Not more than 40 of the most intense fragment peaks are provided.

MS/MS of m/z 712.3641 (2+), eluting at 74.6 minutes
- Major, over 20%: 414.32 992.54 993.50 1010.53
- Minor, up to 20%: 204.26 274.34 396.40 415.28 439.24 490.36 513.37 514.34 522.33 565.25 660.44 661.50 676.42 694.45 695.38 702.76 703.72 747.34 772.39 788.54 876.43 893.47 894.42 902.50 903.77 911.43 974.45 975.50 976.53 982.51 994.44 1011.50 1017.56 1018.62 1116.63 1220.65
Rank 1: YGSVDNQFVPLGK
Certainty: 0.99
Monoisotopic mass: 1422.7143 Da
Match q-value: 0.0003
Source protein: Putative Zn-dependent peptidase (HNR31_003376, A0A7V9Z9G8)
Protein positions: 43-55
Organism: Thermaerobacillus caldiproteolyticus
Ions assigned: 204.26 -> y2 | 414.32 -> y4 | 513.37 -> y5 | 660.44 -> y6 | 788.54 -> y7 | 902.50 -> y8 | 1017.56 -> y9 | 1116.63 -> y10 | 522.33 -> b5 | 911.43 -> b8 | 1010.53 -> b9 | 1220.65 -> b11 | 396.40 -> y4-H2O | 747.34 -> b7-NH3 | 893.47 -> b8-H2O | 894.42 -> b8-NH3 | 992.54 -> b9-H2O | 993.50 -> b9-NH3 | 982.51 -> a9 | 415.28 -> y4 iso1 | 514.34 -> y5 iso1 | 661.50 -> y6 iso1 | 994.44 -> b9-NH3 iso1 | 1011.50 -> b9 iso1 | 1018.62 -> y9 iso1

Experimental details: Origin (species): Thermaerobacillus caldiproteolyticus. Sample details: strain: 1A02591; material: culture supernatant (secretome); medium: casein medium (0.3% casein, 0.2% yeast extract, artificial seawater, pH 7.5); time: 12 h growth at 55°C; extract: TCA/acetone precipitated proteins, trypsin digest; genome: JAEILW000000000. Enzyme used for proteolysis: trypsin. Spectra were recorded on LTQ Orbitrap Elite using CID fragmentation. Fragments were measured at unit resolution, so match them within 0.5 m/z.